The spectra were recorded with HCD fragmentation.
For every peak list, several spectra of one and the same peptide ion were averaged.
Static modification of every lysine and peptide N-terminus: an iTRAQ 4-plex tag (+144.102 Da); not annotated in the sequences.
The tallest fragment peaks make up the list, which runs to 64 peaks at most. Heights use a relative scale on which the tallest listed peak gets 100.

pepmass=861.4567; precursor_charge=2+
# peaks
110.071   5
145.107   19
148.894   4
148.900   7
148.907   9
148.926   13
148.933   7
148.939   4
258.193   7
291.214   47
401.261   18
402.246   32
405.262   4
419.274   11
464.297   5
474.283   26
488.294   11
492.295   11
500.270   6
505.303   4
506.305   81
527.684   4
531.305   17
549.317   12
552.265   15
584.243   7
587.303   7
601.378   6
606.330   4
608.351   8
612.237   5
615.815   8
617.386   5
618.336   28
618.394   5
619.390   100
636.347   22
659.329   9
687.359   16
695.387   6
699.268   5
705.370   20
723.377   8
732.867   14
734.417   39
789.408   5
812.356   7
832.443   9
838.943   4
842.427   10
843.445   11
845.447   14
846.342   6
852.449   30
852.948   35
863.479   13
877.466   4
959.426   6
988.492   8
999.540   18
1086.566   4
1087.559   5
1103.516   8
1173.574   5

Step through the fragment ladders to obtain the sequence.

Taking the precursor at m/z 861.4567 with its charge of 2+, we get a neutral mass of 1720.899 Da.

From the C-terminus, the y series, with water plus one proton (19.018) as its origin:
y1 291.214: +272.196 = K(+144.10)
y2 419.274: +128.060 = Q
y3 506.305: +87.031 = S
y4 619.390: +113.085 = L/I
y5 734.417: +115.027 = D
y7 999.540: +265.123 = perhaps H + Q (order unknown)
y8 1086.566: +87.026 = S
Gap from the last y ion to MH+: 635.34 = an unresolved gap

The b-ion series, read from the N-terminus, with a start of 1.007 (one proton):
b1 258.193: +257.186 = L/I with the terminal +144.10
b2 405.262: +147.069 = F
b3 492.295: +87.033 = S
b4 549.317: +57.022 = G
b5 636.347: +87.030 = S
b6 723.377: +87.030 = S
b8 988.492: +265.115 = perhaps H + Q (order unknown)
b9 1103.516: +115.024 = D

Together the steps give LFSGSS<gap 265.115>DLSQK, with each open stretch written as its mass. L stands for leucine or isoleucine, which have the same mass.

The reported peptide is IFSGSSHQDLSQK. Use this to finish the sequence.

HQ weighs 265.117, for the gap of 265.115.
The peptide's calculated mass is 1720.899 Da.

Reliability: 0.99
Peak labels:
Imm-H: 110.07
whole tag: 145.11
b1: 258.19
y1: 291.21
y2-H2O: 401.26
y2-NH3: 402.25
b2: 405.26
y2: 419.27
a3: 464.30
b3-H2O: 474.28
y3-H2O: 488.29
b3: 492.30
y7(2+): 500.27
y3: 506.31
b4-H2O: 531.31
b4: 549.32
b9(2+): 552.27
y9(2+): 587.30
y4-H2O: 601.38
a5: 608.35
y10(2+): 615.82
b5-H2O: 618.34
y4: 619.39
b5: 636.35
y11(2+): 659.33
a6: 695.39
b6-H2O: 705.37
b6: 723.38
y12(2+): 732.87
y5: 734.42
b7-H2O: 842.43
y6-NH3: 845.45
prec-H2O(2+): 852.45
prec-NH3(2+): 852.95
b8: 988.49
y7: 999.54
y8: 1086.57
y8 isotope: 1087.56
b9: 1103.52